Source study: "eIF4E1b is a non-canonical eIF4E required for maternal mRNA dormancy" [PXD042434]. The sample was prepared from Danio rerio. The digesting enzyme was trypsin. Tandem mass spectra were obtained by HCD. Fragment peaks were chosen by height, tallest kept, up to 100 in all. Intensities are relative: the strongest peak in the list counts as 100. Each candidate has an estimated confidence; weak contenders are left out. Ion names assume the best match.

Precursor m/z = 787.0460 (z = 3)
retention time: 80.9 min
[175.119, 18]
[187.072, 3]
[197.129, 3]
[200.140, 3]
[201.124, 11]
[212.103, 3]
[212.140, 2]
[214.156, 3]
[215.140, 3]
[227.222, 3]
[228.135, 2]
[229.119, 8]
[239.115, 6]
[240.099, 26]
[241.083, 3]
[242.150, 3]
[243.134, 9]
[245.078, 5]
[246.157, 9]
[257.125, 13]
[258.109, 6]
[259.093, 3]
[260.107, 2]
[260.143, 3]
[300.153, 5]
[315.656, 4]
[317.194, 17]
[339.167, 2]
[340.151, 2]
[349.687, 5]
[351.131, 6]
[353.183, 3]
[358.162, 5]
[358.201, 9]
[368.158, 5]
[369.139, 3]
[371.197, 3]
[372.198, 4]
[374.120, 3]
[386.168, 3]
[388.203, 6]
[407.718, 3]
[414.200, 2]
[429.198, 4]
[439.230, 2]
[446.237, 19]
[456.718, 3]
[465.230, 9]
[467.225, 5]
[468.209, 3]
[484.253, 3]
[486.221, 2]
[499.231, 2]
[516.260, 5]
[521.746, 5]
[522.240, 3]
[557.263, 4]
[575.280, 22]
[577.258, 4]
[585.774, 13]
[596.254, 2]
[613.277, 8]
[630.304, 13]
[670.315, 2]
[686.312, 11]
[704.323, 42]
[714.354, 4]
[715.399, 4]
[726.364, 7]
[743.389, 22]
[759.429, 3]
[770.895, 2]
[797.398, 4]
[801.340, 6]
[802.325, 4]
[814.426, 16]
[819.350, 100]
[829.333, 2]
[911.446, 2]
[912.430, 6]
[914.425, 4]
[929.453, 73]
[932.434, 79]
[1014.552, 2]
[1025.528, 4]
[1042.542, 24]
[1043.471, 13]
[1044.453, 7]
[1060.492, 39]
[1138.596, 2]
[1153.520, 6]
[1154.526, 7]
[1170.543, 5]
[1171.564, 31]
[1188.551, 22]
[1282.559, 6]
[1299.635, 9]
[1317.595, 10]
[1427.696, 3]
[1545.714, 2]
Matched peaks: y1 175.119 | y2 246.157 | y3 317.194 | y4 446.237 | y5 575.280 | y6 704.323 | y7 819.350 | y8 932.434 | y9 1060.492 | y10 1188.551 | y11 1317.595 | y13 1545.714 | b2 260.143 | b3 388.203 | b4 516.260 | b5 630.304 | b5^2 315.656 | b6 743.389 | b6^2 372.198 | b7 814.426 | b7^2 407.718 | b8 929.453 | b8^2 465.230 | b9 1042.542 | b11 1299.635 | b12 1427.696 | b12^2 714.354 | b13^2 770.895 | y5-H2O 557.263 | y6-H2O 686.312 | y7-H2O 801.340 | y7-NH3 802.325 | y8-H2O 914.425 | y9-NH3 1043.471 | y9-H2O^2 521.746 | y9-NH3^2 522.240 | y10-H2O 1170.543 | y10-H2O^2 585.774 | b4-NH3 499.231 | b5-NH3 613.277 | b6-NH3 726.364 | b7-NH3 797.398 | b8-H2O 911.446 | b8-NH3 912.430 | b8-NH3^2 456.718 | internal-AD 187.072 | internal-NI-CO 200.140 | internal-DL-CO 201.124 | internal-QL-CO 214.156 | internal-LE-CO 215.140 | internal-NI 228.135 | internal-DL 229.119 | internal-EQ-H2O 240.099 | internal-EE-H2O 241.083 | internal-QL 242.150 | internal-LE 243.134 | internal-DE 245.078 | internal-QQ 257.125 | internal-EQ 258.109 | internal-EE 259.093 | internal-MQ 260.107 | internal-IAD 300.153 | internal-DLE-H2O 340.151 | internal-DLE 358.162 | internal-EQQ-H2O 368.158 | internal-DEE 374.120 | internal-EQQ 386.168 | internal-NIAD 414.200 | internal-ADLE 429.198 | internal-QQNI 484.253 | internal-DLEQ 486.221
Shortlist: {"KMQQNIADLEQQLDEEEAAR": "secure, 99%"}
PTMs: none
Calculated monoisotopic mass: 2358.1122 Da
Matched intensity: 85%
Backbone bonds with an ion: 18 of 19
Source protein: Myosin-9 isoform X1 (myh9b, A0AC58J082)
Position in protein: 943-962
Species: Danio rerio
Measured neutral mass: 2358.116 Da
Residues whose order the peaks leave open: K1-M2